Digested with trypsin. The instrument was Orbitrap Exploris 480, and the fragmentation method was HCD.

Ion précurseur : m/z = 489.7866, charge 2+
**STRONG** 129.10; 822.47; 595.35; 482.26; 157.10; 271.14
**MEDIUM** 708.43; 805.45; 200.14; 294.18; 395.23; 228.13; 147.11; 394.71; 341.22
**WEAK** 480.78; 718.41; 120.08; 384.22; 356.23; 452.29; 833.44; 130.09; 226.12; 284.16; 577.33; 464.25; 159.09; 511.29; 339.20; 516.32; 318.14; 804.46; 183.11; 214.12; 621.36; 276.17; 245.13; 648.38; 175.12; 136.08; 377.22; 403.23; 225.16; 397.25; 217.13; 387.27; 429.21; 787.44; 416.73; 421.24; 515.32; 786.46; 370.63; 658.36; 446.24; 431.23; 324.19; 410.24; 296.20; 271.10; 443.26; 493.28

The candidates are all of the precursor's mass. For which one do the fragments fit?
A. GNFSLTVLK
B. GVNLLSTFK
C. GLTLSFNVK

GVNLLSTFK, choice B.

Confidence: 0.99
Marked peaks:
a2: 129.10
y7: 822.47
y5: 595.35
y4: 482.26
b2: 157.10
b3: 271.14
y6: 708.43
y7-NH3: 805.45
internal NL-CO: 200.14
y2: 294.18
y3: 395.23
internal NL: 228.13
y1: 147.11
internal NLL: 341.22
parent-H2O^2: 480.78
imm. F: 120.08
b4: 384.22
a4: 356.23
y1-NH3: 130.09
y5-H2O: 577.33
y4-H2O: 464.25
y7-H2O: 804.46
internal VN: 214.12
y2-H2O: 276.17
y3-H2O: 377.22
y7-NH3^2: 403.23